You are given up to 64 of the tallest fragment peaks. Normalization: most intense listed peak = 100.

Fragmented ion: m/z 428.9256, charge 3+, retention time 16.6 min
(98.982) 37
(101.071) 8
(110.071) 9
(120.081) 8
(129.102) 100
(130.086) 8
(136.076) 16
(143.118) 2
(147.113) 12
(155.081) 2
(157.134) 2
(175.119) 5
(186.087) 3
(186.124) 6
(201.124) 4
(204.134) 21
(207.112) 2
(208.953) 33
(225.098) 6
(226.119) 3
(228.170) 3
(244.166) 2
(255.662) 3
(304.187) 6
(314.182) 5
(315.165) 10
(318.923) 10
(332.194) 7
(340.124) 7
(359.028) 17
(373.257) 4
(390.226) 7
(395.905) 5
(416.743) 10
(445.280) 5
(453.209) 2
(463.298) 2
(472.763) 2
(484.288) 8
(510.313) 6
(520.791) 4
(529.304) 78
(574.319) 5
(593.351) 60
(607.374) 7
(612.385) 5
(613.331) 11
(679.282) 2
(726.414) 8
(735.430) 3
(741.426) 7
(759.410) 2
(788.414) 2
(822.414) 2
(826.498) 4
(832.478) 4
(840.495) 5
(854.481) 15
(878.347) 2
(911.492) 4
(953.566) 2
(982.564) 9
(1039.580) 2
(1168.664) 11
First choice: VKLRVDEIQGK - 99%
Modified residues: none; Elemental formula: C56H101N17O17; Calculated monoisotopic mass: 1283.7561 Da; Share of listed intensity explained: 55%; Neutral mass: 1283.755 Da; Order not shown by the fragments: V5-D6
Explained peaks: y(1)-H2O (129.102); y(9)++ (529.304); y(10)++ (593.351); y(2) (204.134); y(1) (147.113); y(10)-NH3 (1168.664); y(3)-NH3 (315.165); y(1)-NH3 (130.086); internal-LRVD (484.288); imm. Q (101.071); y(3) (332.194); y(2)-H2O (186.124); y(4) (445.280); y(5) (574.319); b(7) (840.495); y(10)+++ (395.905); y(3)-H2O (314.182); y(9)-NH3++ (520.791); b(2) (228.170); y(9)-H2O (1039.580); y(7) (788.414); y(8)++ (472.763)
Looks chimeric with: SHDIPGAPHVVR, 3+, precursor 428.90. Ions: y(1) (175.119); b(2) (225.098); b(3) (340.124); y(3) (373.257); b(4) (453.209); y(4) (510.313); y(7) (735.430); y(8) (832.478)

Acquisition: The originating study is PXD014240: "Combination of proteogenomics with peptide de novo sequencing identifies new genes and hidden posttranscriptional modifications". This one is from Sordaria macrospora. Sample details: strain: R19027 (wild type); genotype: wild type; genome: PRJNA391581; material: mycelium; time: 7 days; medium: BMM liquid medium; method: trypsin digestion, pH 8. The enzyme used for digestion was trypsin.